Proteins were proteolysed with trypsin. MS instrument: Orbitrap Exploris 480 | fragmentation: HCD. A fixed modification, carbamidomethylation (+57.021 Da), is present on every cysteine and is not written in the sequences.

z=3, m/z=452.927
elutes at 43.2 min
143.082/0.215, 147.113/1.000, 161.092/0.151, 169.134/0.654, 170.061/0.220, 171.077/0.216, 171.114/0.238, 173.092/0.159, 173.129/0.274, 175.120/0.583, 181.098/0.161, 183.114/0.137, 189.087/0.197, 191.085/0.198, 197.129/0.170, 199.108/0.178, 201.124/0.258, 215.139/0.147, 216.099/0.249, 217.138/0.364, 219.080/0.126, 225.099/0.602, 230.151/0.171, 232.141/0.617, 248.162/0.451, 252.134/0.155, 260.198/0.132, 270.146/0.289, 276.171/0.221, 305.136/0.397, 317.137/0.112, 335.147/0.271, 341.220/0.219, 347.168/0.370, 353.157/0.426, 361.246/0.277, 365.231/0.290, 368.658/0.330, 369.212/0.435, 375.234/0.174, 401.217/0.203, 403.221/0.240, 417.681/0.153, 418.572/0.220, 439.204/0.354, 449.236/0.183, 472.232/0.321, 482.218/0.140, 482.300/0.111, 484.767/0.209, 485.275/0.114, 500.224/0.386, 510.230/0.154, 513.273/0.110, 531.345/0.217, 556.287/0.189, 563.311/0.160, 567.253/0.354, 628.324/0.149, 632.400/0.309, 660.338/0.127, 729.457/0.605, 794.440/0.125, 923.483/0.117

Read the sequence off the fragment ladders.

The precursor sits at m/z 452.927 with charge 3+, so the neutral mass is 1355.759 Da.

For the y series, read from the C-terminus and start from water plus a proton (19.018):
y1 147.113: +128.095 = K
y2 248.162: +101.049 = T
y3 361.246: +113.084 = L/I
y5 531.345: +170.099 = a gap that may be A + V, or G + L/I (this step gives no order)
y6 632.400: +101.055 = T
y7 729.457: +97.057 = P
MH+ exceeds the last y ion by 627.31, corresponding to a gap of unknown composition

The b ladder begins at 1.007 (a proton) and is read from the N-terminus:
b2 225.099: +224.092 = a gap that may be H + S (this step gives no order)
b3 353.157: +128.058 = Q
b4 500.224: +147.067 = F
b5 628.324: +128.100 = K

That gives <224.092>QFKPT<170.099>LTK; these steps do not settle the rest. Leu and Ile weigh the same, so both are written L.

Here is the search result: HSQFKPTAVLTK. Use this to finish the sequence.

224.092: HS, 224.091 by calculation
170.099: AV, 170.106 by calculation
Peptide mass: 1355.756 Da (calculated).

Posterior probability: 99%
Annotation: 147.113 [y1], 248.162 [y2], 361.246 [y3], 531.345 [y5], 632.400 [y6], 729.457 [y7], 365.231 [y7^2], 225.099 [b2], 353.157 [b3], 500.224 [b4], 628.324 [b5], 449.236 [b8^2], 230.151 [y2-18], 335.147 [b3-18], 482.218 [b4-18], 472.232 [a4], 252.134 [int(PTA-18)], 270.146 [int(PTA)], 369.212 [int(PTAV)], 482.300 [int(PTAVL)]